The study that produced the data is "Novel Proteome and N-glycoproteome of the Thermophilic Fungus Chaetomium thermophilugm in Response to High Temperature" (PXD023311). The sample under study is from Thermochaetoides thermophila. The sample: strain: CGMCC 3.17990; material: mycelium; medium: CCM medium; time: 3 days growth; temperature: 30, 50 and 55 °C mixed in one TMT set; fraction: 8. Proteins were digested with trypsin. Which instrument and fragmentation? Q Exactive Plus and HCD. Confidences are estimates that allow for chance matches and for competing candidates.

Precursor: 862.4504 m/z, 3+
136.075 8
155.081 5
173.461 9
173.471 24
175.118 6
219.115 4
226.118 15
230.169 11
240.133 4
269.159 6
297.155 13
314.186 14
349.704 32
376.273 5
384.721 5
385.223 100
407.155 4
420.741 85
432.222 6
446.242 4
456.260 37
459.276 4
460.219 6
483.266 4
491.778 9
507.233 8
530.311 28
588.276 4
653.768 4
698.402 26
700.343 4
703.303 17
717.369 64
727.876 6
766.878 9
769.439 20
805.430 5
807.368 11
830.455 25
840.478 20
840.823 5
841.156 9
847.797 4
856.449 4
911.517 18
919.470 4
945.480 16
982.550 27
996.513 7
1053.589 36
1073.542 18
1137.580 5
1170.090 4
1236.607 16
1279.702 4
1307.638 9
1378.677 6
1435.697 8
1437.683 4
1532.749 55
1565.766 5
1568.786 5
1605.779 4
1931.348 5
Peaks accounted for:
* 175.118 = y1 +R
* 507.233 = y4 +SNM
* 717.369 = y6 +PI
* 830.455 = y7 +I
* 945.480 = y8 +D
* 1073.542 = y9 +Q
* 1236.607 = y10 +Y
* 1307.638 = y11 +A
* 1378.677 = y12 +A
* 1435.697 = y13 +G
* 1532.749 = y14 +P
* 766.878 = y14++
* 459.276 = b3 +(tmt)-AAS
* 530.311 = b4 +A
* 698.402 = b6 +PA
* 769.439 = b7 +A
* 840.478 = b8 +A
* 911.517 = b9 +A
* 982.550 = b10 +A
* 1053.589 = b11 +A
* 700.343 = y6-NH3
* 856.449 = precursor-H2O+++
* 155.081 = internal PG
* 226.118 = internal APG
* 240.133 = internal APA
* 297.155 = internal AAPG
* 407.155 = internal YQD
* 460.219 = internal PGAAY
* 588.276 = internal PGAAYQ
* 136.075 = imm. Y
* 230.169 = tag ion
Potential peptides: {"(tmt)-AASAPAAAAAAPGAAYQDIPISNMR": "99%"}
Chemical formula: C109[13C]4H182N31[15N]O35S | Calculated mass: 2584.3271 Da | Matched intensity: 52% | Bonds covered: 18 of 24 | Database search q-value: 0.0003 | Taxon: Chaetomium thermophilum | Precursor neutral mass: 2584.329 Da